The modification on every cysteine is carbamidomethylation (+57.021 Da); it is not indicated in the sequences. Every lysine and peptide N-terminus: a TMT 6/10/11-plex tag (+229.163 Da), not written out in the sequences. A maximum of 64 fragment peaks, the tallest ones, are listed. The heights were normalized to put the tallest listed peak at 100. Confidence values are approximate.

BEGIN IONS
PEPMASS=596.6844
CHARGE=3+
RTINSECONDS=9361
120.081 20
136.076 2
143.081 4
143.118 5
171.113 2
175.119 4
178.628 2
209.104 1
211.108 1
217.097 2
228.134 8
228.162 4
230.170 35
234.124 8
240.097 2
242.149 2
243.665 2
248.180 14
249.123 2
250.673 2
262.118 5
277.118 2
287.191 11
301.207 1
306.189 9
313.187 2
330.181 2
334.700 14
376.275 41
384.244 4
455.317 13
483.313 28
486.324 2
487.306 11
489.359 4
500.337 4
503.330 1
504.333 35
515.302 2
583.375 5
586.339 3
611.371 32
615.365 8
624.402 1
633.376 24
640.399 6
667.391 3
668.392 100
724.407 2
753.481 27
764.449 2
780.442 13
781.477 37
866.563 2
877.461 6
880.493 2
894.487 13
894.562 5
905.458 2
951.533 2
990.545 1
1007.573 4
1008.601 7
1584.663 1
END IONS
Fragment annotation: y1 +K (376.275), y2 +Q (504.333), y3 +E (633.376), y4 +F (780.442), y5 +N (894.487), y6 +I (1007.573), b1 +G (287.191), b2 +P (384.244), b3 +V (483.313), b4 +Q (611.371), b5 +G (668.392), b6 +I (781.477), b7 +I (894.562), b8 +N (1008.601), y2-H2O (486.324), y2-NH3 (487.306), y3-H2O (615.365), y5-NH3 (877.461), y6-NH3 (990.545), b6-NH3 (764.449), a3 (455.317), a4 (583.375), a5 (640.399), a6 (753.481), a7 (866.563), int GI-CO (143.118), int GI (171.113), int VQ (228.134), int NF-CO (234.124), int FE-CO (249.123), int NF (262.118), int FE (277.118), imm. F (120.081), tag ion (230.170)
Peptide call: GPVQGIINFEQK
Confidence: almost certain
Alternatives: nothing close
PTMs: only the fixed ones | Mass error: -1.9 ppm | Intensity explained: 84% | Bonds covered: 11 of 11 | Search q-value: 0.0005 | Protein: Superoxide dismutase [Cu-Zn] (SOD1, P00441) | Organism: Homo sapiens | Neutral mass: 1787.031 Da | Termini: one end was not made by the enzyme | Order taken from the database: none

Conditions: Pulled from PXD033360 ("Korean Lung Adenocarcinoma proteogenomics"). Sample from Homo sapiens. Enzyme: trypsin. Instrument: Q Exactive (fragmentation by HCD).